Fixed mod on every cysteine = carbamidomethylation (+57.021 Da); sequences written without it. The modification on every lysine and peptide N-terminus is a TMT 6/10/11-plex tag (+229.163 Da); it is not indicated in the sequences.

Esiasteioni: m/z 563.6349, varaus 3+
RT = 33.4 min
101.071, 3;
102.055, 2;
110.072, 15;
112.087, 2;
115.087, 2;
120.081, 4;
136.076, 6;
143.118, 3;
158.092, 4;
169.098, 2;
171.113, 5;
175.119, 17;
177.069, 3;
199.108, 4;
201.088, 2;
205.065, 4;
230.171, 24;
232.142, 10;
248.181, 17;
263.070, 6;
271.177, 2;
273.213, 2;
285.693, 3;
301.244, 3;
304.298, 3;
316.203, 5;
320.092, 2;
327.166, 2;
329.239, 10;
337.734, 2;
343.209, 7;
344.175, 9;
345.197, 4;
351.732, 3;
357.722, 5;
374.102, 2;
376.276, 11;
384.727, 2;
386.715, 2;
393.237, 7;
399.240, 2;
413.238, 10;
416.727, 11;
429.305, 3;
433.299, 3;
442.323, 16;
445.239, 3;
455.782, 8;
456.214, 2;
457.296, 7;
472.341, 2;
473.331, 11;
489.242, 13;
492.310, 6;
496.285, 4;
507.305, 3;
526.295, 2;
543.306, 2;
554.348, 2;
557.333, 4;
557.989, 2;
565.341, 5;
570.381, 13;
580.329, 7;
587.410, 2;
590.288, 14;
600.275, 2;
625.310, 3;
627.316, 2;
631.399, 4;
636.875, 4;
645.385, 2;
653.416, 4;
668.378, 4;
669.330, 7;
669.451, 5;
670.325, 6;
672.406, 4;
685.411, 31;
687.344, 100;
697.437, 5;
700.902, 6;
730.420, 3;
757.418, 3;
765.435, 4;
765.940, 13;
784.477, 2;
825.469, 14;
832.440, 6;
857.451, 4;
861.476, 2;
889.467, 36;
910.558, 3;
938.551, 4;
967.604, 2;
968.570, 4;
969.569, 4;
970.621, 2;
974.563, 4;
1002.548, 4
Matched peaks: 175.119 y1+ +R, 232.142 y2+ +G, 489.242 y5+ +GAE, 590.288 y6+ +T, 687.344 y7+ +P, 344.175 y7++, 857.451 y9+ +GL, 329.239 b1+ +V, 442.323 b2+ +L, 570.381 b3+ +Q, 685.411 b4+ +D, 832.440 b5+ +M[Oxidation], 889.467 b6+ +G, 1002.548 b7+ +L, 158.092 y1-NH3+, 669.330 y7-H2O+, 670.325 y7-NH3+, 668.378 b4-NH3+, 825.469 b6-CH4SO+, 938.551 b7-CH4SO+, 301.244 a1+, 861.476 a6+, 143.118 int(GL-CO), 171.113 int(GL), 177.069 int(M[Oxidation]G-CO), 199.108 int(PT), 201.088 int(AE), 205.065 int(M[Oxidation]G), 263.070 int(DM[Oxidation]), 320.092 int(DM[Oxidation]G), 327.166 int(PTGA), 101.071 imm(Q), 102.055 imm(E), 112.087 imm(R-NH3), 230.171 cleaved tag
Assignment: VLQDM[Oxidation]GLPTGAEGR, confident
Mods: oxidation on M5
Calculated monoisotopic mass: 1687.8766 Da
Mass error: +3.7 ppm
Explained intensity: 57%
Bonds covered: 11 of 13
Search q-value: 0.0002
Protein match: Interleukin enhancer-binding factor 3 (Ilf3, Q9JIL3)
Measured neutral mass: 1687.883 Da
Order not fixed by the main ion series: G10-E12

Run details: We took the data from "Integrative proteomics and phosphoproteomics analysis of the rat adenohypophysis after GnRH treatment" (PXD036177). Organism: Rattus norvegicus. Sample conditions: material: adenohypophysis; multiplexed conditions: negative control and GnRH (gonadorelin) treated. Digestion was done with trypsin. Tandem mass spectra were obtained on Q Exactive HF by means of HCD fragmentation.